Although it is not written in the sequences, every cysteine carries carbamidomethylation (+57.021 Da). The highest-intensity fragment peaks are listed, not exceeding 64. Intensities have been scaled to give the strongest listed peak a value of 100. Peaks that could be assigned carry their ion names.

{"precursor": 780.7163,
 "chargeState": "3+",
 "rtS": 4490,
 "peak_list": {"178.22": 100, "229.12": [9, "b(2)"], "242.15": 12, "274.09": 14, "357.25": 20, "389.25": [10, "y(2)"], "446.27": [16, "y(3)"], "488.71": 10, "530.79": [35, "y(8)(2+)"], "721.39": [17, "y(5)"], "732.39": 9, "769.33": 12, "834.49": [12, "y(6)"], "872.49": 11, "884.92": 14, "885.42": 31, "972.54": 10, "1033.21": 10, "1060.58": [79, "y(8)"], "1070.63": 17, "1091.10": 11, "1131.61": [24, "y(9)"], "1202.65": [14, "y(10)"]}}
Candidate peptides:
  LDTFCGSPPYAAPELFQGK(gg)K	0.90
Modifications: a diglycine remnant of ubiquitin on K19 | Calculated mass: 2339.1256 Da | Mass error: +0.6 ppm | Share of listed intensity explained: 43% | Bond coverage: 8 of 19 | Order not fixed by the main ion series: L1-D2, T3-Y10, P13-E14, F16-Q17, K19-K20

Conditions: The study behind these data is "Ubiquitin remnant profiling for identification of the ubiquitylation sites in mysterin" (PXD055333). The biological source of the sample is Homo sapiens. Recorded for this sample: strain: HEK293T; material: cells; genotype: mysterin wild type overexpression; extract: K-ε-GG ubiquitin remnant peptide enrichment. Digestion: trypsin. Mass spectrometer: Orbitrap Fusion Lumos. Fragmentation method: HCD.